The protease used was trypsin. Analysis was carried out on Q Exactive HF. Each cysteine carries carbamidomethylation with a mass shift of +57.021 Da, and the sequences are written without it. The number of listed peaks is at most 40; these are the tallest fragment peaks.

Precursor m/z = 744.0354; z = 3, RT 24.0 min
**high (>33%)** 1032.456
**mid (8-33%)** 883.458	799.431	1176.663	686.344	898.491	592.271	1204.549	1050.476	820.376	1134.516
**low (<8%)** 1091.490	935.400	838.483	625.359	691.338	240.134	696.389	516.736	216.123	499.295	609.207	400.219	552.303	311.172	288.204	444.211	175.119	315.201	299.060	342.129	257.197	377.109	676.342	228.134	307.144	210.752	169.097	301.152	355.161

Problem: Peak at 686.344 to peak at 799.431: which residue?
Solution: The observed gap, 113.087, agrees with the residue mass of leucine or isoleucine (L/I), 113.084.

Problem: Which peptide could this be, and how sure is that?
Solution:
  NKGSVEAIVQATPDEVSSENR: 99%

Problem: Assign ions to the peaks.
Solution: 175.119 -> y1, 228.134 -> internal-VQ, 301.152 -> internal-QAT, 342.129 -> internal-PDE, 400.219 -> b8(2+), 516.736 -> y9(2+), 592.271 -> y5, 686.344 -> b7, 691.338 -> y6, 799.431 -> b8, 820.376 -> y7, 898.491 -> b9, 935.400 -> y8, 1032.456 -> y9, 1204.549 -> y11

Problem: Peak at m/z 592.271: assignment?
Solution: The peak at m/z 592.271 comes from y5, that is, the last 5 residues (SSENR), charge 1+.

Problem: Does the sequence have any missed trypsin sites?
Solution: Number missed: 1, directly after K2.

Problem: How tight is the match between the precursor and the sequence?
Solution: From the calculated m/z, 744.0364, an error of -1.3 ppm follows.